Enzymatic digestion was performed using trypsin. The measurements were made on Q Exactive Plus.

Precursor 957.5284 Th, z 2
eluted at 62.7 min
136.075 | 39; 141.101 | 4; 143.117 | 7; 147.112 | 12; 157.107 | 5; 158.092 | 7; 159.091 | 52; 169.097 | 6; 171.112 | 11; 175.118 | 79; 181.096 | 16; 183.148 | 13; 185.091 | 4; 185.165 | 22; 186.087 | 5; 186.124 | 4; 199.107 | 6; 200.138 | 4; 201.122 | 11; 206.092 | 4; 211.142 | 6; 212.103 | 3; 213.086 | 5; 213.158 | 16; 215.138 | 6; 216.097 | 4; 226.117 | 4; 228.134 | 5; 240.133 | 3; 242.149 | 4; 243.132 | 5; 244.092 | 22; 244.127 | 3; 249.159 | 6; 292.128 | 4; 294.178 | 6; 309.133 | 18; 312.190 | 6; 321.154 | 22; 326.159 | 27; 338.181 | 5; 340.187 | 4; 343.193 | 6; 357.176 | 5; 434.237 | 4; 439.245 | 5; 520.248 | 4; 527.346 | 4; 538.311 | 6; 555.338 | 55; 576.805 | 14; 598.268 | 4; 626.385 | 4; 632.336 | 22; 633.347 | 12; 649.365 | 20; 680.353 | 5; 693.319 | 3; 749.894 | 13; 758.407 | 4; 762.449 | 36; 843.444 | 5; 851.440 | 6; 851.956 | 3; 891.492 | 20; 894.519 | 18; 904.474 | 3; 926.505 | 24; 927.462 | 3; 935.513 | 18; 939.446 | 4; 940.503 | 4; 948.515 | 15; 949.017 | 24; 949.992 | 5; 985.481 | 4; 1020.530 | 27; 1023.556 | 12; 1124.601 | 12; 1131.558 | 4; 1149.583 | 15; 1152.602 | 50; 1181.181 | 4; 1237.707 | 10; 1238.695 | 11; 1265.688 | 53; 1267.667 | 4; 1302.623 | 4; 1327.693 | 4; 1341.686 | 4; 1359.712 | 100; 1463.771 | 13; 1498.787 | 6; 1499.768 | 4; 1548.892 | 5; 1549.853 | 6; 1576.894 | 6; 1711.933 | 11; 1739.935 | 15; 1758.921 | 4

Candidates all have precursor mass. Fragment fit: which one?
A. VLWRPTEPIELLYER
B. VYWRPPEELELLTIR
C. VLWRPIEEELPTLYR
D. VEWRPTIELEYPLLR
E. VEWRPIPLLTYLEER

The peptide is VLWRPIEEELPTLYR (C). How many b and y ions match? 9 for A, 2 for B, 21 for C, 3 for D and 2 for E.

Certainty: confident
Peak labels:
mz,ion
175.118,y1
338.181,y2
649.365,y5
762.449,y6
891.492,y7
1020.530,y8
1149.583,y9
1359.712,y11
680.353,y11++
758.407,y12++
851.440,y13++
213.158,b2
555.338,b4
894.519,b7
1023.556,b8
1152.602,b9
576.805,b9++
1265.688,b10
633.347,b10++
1463.771,b12
1739.935,b14
157.107,y1-H2O
158.092,y1-NH3
321.154,y2-NH3
434.237,y3-NH3
632.336,y5-NH3
1131.558,y9-H2O
1341.686,y11-H2O
1498.787,y12-NH3
749.894,y12-NH3++
538.311,b4-NH3
439.245,b7-NH3++
185.165,a2
527.346,a4
1124.601,a9
1711.933,a14
948.515,prec-H2O++
949.017,prec-NH3++
171.112,int PT-CO
181.096,int PT-H2O
183.148,int PI-CO
199.107,int PT
211.142,int PI
215.138,int TL
243.132,int IE
294.178,int LPT-H2O
312.190,int LPT
340.187,int PIE
598.268,int PIEEE
136.075,imm. Y
159.091,imm. W